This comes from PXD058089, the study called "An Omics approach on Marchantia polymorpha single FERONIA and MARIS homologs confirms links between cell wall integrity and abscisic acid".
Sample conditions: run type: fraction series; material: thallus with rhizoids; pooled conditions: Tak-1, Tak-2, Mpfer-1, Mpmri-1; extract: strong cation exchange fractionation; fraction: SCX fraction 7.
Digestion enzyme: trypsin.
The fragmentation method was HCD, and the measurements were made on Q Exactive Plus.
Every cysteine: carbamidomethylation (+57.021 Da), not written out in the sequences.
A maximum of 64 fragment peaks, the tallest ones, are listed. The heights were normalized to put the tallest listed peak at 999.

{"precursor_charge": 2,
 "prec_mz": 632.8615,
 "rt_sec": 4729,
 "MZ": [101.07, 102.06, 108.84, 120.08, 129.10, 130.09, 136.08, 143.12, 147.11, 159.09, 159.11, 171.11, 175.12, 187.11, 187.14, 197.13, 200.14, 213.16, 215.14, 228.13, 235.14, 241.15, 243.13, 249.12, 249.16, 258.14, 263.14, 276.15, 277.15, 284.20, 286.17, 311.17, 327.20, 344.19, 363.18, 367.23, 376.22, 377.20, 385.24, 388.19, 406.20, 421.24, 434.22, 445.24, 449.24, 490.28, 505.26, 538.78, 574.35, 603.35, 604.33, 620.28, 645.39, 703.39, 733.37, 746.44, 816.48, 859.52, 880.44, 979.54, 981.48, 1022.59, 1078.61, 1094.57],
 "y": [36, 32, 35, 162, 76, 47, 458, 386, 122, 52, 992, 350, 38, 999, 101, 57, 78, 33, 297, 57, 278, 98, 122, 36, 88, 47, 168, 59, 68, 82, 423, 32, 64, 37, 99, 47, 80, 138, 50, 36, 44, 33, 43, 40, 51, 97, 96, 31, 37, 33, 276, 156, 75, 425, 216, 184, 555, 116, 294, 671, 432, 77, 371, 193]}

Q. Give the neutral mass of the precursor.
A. The expression (m/z − 1.00728) × 2 evaluates to 1263.708 Da.

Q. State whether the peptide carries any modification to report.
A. No, none to report.

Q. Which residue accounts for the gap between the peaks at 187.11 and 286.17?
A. The difference is 99.06, which corresponds to valine (V), residue mass 99.07.

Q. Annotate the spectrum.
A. 147.11 [y_1 +K]; 276.15 [y_2 +E]; 377.20 [y_3 +T]; 490.28 [y_4 +L]; 604.33 [y_5 +N]; 703.39 [y_6 +V]; 816.48 [y_7 +L]; 979.54 [y_8 +Y]; 1078.61 [y_9 +V]; 187.11 [b_2 +SV]; 286.17 [b_3 +V]; 449.24 [b_4 +Y]; 129.10 [y_1-H2O]; 130.09 [y_1-NH3]; 258.14 [y_2-H2O]; 159.11 [a_2]; 421.24 [a_4]; 187.14 [int LT-CO]; 197.13 [int LT-H2O]; 200.14 [int NL-CO]; 213.16 [int LV]; 215.14 [int LT]; 228.13 [int NL]; 235.14 [int VY-CO]; 249.16 [int YL-CO]; 263.14 [int VY]; 277.15 [int YL]; 327.20 [int LVN]; 376.22 [int VYL]; 102.06 [immonium E]; 136.08 [immonium Y]

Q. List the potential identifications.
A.
1. SVVYLVNLTEK (confidence 0.99)

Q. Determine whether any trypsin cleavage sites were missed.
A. Count: 0.

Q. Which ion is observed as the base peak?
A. The identity of the m/z 187.11 peak is b_2: the first 2 residues (SV), charge 1+.

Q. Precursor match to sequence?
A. Referenced to the computed m/z of 632.8610, the error is +0.8 ppm.